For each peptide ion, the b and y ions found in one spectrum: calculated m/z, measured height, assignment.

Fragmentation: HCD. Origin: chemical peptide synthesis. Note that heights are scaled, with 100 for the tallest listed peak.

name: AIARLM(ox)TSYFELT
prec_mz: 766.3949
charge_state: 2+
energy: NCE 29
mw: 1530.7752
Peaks
• 120.066, 11 [y1]
• 185.128, 7 [b2]
• 233.150, 36 [y2]
• 362.192, 4 [y3]
• 387.221, 2 [b7 2+]
• 412.267, 6 [b4]
• 430.737, 7 [b8 2+]
• 509.261, 2 [y4]
• 512.268, 16 [b9 2+]
• 525.351, 5 [b5]
• 585.802, 17 [b10 2+]
• 650.324, 16 [b11 2+]
• 672.386, 18 [b6]
• 706.866, 1 [b12 2+]
• 773.434, 11 [b7]
• 860.466, 28 [b8]
• 1023.529, 89 [b9]
• 1170.598, 40 [b10]
• 1299.640, 100 [b11]
• 1347.661, 2 [y11]
• 1412.724, 3 [b12]
//

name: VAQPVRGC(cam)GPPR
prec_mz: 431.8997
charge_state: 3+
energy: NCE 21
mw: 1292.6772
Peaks
• 171.113, 9 [b2]
• 185.116, 1 [y3 2+]
• 272.172, 1 [y2]
• 299.171, 7 [b3]
• 400.203, 4 [y7 2+]
• 426.246, 2 [y4]
• 449.737, 1 [y8 2+]
• 498.264, 100 [y9 2+]
• 562.293, 42 [y10 2+]
• 586.277, 1 [y5]
• 597.812, 27 [y11 2+]
• 643.298, 1 [y6]
//

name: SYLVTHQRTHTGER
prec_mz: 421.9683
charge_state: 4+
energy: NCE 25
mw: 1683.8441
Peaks
• 175.119, 1 [y1]
• 231.619, 1 [y4 2+]
• 251.103, 10 [b2]
• 361.183, 1 [y3]
• 364.187, 1 [b3]
• 374.523, 6 [y9 3+]
• 408.206, 23 [y10 3+]
• 408.548, 12 [b10 3+]
• 428.723, 2 [y7 2+]
• 441.229, 29 [y11 3+]
• 462.231, 2 [y4]
• 478.924, 100 [y12 3+]
• 492.752, 7 [y8 2+]
• 504.251, 1 [b13 3+]
• 533.278, 12 [y13 3+]
• 561.282, 10 [y9 2+]
• 599.290, 1 [y5]
• 611.805, 38 [y10 2+]
• 612.318, 19 [b10 2+]
• 661.340, 10 [y11 2+]
• 717.882, 1 [y12 2+]
//

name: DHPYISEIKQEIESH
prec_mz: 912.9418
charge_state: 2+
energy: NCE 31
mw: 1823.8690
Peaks
• 156.077, 38 [y1]
• 243.109, 28 [y2]
• 253.093, 100 [b2]
• 350.146, 5 [b3]
• 372.151, 12 [y3]
• 485.235, 8 [y4]
• 513.209, 14 [b4]
• 614.278, 4 [y5]
• 626.293, 14 [b5]
• 656.841, 5 [y11 2+]
• 713.325, 4 [b6]
• 738.372, 5 [y12 2+]
• 742.337, 8 [y6]
• 786.899, 82 [y13 2+]
• 842.368, 7 [b7]
• 855.428, 13 [y14 2+]
• 870.432, 13 [y7]
• 955.452, 10 [b8]
• 983.516, 7 [y8]
• 1083.547, 2 [b9]
• 1112.558, 5 [y9]
• 1199.590, 24 [y10]
• 1312.674, 9 [y11]
• 1340.648, 2 [b11]
• 1453.732, 4 [b12]
• 1475.738, 5 [y12]
• 1572.790, 23 [y13]
• 1582.775, 2 [b13]
• 1669.807, 2 [b14]
//

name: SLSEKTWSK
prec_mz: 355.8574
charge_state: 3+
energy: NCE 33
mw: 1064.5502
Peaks
• 147.113, 95 [y1]
• 201.123, 32 [b2]
• 234.145, 100 [y2]
• 325.187, 15 [y5 2+]
• 420.224, 59 [y3]
• 433.224, 33 [y7 2+]
• 521.272, 93 [y4]
• 649.367, 75 [y5]
• 778.409, 12 [y6]
• 865.441, 12 [y7]
//

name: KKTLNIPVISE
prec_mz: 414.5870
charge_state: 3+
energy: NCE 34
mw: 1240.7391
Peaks
• 129.102, 8 [b2 2+]
• 148.060, 100 [y1]
• 235.092, 87 [y2]
• 257.197, 4 [b2]
• 348.177, 1 [y3]
• 349.732, 5 [b6 2+]
• 358.245, 1 [b3]
• 398.258, 26 [b7 2+]
• 447.792, 14 [b8 2+]
• 471.329, 3 [b4]
• 504.334, 1 [b9 2+]
• 544.298, 1 [y5]
• 585.372, 5 [b5]
• 698.456, 23 [b6]
• 795.509, 2 [b7]
• 894.577, 21 [b8]
• 1007.661, 1 [b9]
//

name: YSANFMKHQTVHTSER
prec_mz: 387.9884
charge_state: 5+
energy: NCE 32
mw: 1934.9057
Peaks
• 175.119, 54 [y1]
• 246.624, 4 [y4 2+]
• 304.162, 13 [y2]
• 315.154, 43 [y5 2+]
• 364.688, 9 [y6 2+]
• 365.516, 12 [y9 3+]
• 391.194, 51 [y3]
• 408.214, 11 [y10 3+]
• 415.212, 7 [y7 2+]
• 421.697, 4 [b7 2+]
• 451.895, 14 [y11 3+]
• 479.241, 14 [y8 2+]
• 492.241, 100 [y4]
• 500.917, 30 [y12 3+]
• 538.932, 20 [y13 3+]
• 547.771, 86 [y9 2+]
• 554.256, 8 [b9 2+]
• 562.611, 6 [y14 3+]
• 611.818, 27 [y10 2+]
• 629.300, 69 [y5]
• 677.338, 28 [y11 2+]
• 728.369, 23 [y6]
• 750.872, 7 [y12 2+]
• 829.416, 38 [y7]
• 957.475, 28 [y8]
• 1094.534, 8 [y9]
//

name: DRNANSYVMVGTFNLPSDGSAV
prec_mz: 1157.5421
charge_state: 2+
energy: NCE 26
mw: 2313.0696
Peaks
• 448.204, 2 [y5]
• 571.258, 2 [b5]
• 632.289, 100 [y7]
• 658.290, 3 [b6]
• 745.373, 10 [y8]
• 821.354, 8 [b7]
• 841.901, 11 [b15 2+]
• 859.416, 3 [y9]
• 920.422, 27 [b8]
• 1006.484, 3 [y10]
• 1051.463, 17 [b9]
• 1150.531, 45 [b10]
• 1164.553, 13 [y12]
• 1263.622, 4 [y13]
• 1308.600, 5 [b12]
• 1455.669, 5 [b13]
• 1682.796, 5 [b15]
//